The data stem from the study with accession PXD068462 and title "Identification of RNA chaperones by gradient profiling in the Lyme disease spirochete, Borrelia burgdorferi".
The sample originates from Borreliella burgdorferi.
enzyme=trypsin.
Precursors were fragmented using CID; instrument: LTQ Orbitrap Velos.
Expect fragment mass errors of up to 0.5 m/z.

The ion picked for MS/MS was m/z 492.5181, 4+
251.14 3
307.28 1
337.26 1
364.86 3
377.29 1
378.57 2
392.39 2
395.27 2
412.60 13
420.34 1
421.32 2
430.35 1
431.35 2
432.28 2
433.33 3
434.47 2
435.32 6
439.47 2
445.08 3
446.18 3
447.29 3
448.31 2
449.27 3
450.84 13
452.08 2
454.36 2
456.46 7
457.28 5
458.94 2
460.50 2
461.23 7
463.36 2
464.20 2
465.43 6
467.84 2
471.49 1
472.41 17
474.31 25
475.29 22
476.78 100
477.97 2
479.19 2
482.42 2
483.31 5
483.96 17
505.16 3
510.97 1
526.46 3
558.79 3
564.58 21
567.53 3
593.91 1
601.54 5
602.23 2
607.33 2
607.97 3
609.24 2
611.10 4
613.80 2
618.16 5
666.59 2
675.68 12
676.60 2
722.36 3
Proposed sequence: M(+15.99)ENNIDTLKKLEVIYK [0.99]
Monoisotopic mass: 1966.0445 Da | Precursor error: -0.6 ppm | Intensity explained: 48% | Cleavages seen: 5 of 15 | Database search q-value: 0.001 | Stretches of unproven order: M1-E2, T7-L8, K9-K16
Explained peaks: y10^3+ 412.60, y11^3+ 450.84, b8^2+ 474.31, b12-18^3+ 476.78, b4 505.16, y14^3+ 564.58, y11^2+ 675.68